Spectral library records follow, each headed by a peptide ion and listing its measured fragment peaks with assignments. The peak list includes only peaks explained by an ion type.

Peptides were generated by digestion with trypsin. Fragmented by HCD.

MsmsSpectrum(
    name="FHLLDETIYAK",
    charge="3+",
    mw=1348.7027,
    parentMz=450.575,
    mz_array=[102.054,120.080,129.101,130.085,136.074,147.112,187.144,200.138,215.138,218.149,257.137,277.156,285.134,381.213,398.218,494.295,511.303,595.345,626.329,755.381,838.406],
    intensity_array=[11,20,32,21,36,62,26,12,19,57,10,10,88,100,76,51,17,27,38,22,17],
    ann=["imm E","imm F","y1-H2O","y1-NH3","imm Y","y1","int TI-CO","y2-H2O","int TI","y2","a2","int IY","b2","y3","b3","y4","b4","y5","b5","b6","b7-H2O"]
)
Certainty: 99%

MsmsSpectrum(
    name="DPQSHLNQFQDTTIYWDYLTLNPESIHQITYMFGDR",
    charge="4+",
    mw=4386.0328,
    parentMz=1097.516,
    mz_array=[465.178,494.237,598.284,625.282,655.796,678.321,747.838,788.347,792.375,847.405,889.390,904.426,920.426,960.965,961.467,1002.478,1011.491,1067.485,1068.026,1068.522,1130.532,1149.557,1150.064,1195.545,1207.059,1267.584,1310.583,1380.653,1381.633,1467.689,1468.701,1693.783,1807.828],
    intensity_array=[57,25,35,23,31,33,65,30,29,83,60,60,52,36,48,44,62,49,37,75,56,26,50,49,31,86,24,23,34,28,30,100,27],
    ann=["int YWD","y4","b10^2","y5","b11^2","b6","b13-H2O^2","y6","b7","y14^2","y7","y15^2","b8","y16^2","y16^2+i","y8","y17^2","b9","y18^2","y18^2+i","y9","y19^2","y19^2+i","b10","y20^2","y10","b11","y11","y22^2","y12","y12+i","y14","y15"]
)
Certainty: 99%

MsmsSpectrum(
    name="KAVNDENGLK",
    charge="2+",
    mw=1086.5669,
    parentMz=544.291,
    mz_array=[86.096,129.101,130.085,147.112,200.139,260.196,285.156,299.209,317.218,828.382],
    intensity_array=[27,12,4,20,29,21,6,4,100,5],
    ann=["imm L/I","y1-H2O","y1-NH3","y1","b2","y2","int AVN","b3","y3","b8"]
)
Certainty: 98%